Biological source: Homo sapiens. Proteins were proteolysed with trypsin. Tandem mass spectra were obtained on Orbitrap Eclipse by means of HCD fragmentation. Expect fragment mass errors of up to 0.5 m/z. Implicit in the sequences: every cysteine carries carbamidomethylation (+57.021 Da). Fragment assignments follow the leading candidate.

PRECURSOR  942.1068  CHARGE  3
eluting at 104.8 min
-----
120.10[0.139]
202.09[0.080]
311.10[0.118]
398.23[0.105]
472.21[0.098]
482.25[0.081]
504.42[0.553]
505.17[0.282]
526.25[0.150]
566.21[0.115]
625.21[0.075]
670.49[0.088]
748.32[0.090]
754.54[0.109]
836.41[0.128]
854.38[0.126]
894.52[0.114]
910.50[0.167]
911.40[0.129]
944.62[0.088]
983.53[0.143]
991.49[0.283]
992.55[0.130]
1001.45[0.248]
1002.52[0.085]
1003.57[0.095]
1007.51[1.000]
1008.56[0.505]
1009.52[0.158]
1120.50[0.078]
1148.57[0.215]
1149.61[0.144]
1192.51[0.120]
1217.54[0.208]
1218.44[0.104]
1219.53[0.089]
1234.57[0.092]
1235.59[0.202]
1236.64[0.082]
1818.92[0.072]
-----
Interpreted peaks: 910.50 = y7, 1007.51 = y8, 504.42 = y8++, 1192.51 = y10, 526.25 = b4, 625.21 = b5, 854.38 = b7, 1001.45 = b8, 1148.57 = b9, 1235.59 = b10, 983.53 = b8-H2O, 1217.54 = b10-H2O, 1120.50 = a9, 836.41 = b7-H2O or b15-H2O++, 120.10 = immonium F, 1002.52 = b8 iso1, 1008.56 = y8 iso1, 1149.61 = b9 iso1, 1218.44 = b10-H2O iso1, 1236.64 = b10 iso1
Plausible peptides: {"(ac)-MNHTVQTFFSPVNSGQPPNYEM(ox)LK": "90%"}
Modifications: acetylation on the N-terminus and oxidation on M22
Calculated monoisotopic mass: 2823.2996 Da
Precursor error: -0.4 ppm
Bond coverage: 9 of 23
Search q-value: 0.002
Precursor neutral mass: 2823.299 Da
Order not shown by the fragments: M1-T4, Q6-T7, P11-S14, G15-Q16, P18-K24